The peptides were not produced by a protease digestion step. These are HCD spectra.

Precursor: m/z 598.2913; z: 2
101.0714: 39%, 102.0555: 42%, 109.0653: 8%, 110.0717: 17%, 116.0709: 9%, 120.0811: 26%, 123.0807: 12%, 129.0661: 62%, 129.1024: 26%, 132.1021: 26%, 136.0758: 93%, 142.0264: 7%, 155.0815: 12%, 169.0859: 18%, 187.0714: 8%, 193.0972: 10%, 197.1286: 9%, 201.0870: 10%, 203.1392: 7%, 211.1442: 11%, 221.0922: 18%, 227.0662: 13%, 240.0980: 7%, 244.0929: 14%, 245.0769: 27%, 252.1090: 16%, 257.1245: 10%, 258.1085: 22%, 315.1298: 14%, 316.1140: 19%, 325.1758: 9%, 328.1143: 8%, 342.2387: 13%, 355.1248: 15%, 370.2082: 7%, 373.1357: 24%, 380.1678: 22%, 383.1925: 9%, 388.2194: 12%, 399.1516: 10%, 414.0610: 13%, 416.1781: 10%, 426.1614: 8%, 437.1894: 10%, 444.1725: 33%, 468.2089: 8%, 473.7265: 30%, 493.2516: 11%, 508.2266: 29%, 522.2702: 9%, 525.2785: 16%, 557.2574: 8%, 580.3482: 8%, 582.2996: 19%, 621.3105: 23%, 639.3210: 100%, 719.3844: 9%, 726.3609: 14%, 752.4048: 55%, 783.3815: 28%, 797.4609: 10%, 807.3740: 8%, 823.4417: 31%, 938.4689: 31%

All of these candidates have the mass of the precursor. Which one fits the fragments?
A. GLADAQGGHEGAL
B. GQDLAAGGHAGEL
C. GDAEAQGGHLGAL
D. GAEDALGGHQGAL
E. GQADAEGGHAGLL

D, i.e. GAEDALGGHQGAL. Looking at matched b and y ions, we get 3 for A, 2 for B, 7 for C, 14 for D and 2 for E.

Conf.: very high
Peak annotations: 101.07 -> a2, 102.06 -> immonium E, 110.07 -> immonium H, 129.07 -> b2, 132.10 -> y1, 187.07 -> int(DA), 201.09 -> int(AE), 203.14 -> y2, 227.07 -> int(ED-H2O), 240.10 -> b3-H2O, 245.08 -> int(ED), 252.11 -> int(GGH), 257.12 -> int(QGA), 258.11 -> b3, 316.11 -> int(AED), 355.12 -> b4-H2O, 370.21 -> y4-H2O, 373.14 -> b4, 380.17 -> int(GGHQ), 388.22 -> y4, 416.18 -> a5, 426.16 -> b5-H2O, 444.17 -> b5, 525.28 -> y5, 557.26 -> b6, 582.30 -> y6, 639.32 -> y7, 752.40 -> y8, 823.44 -> y9, 938.47 -> y10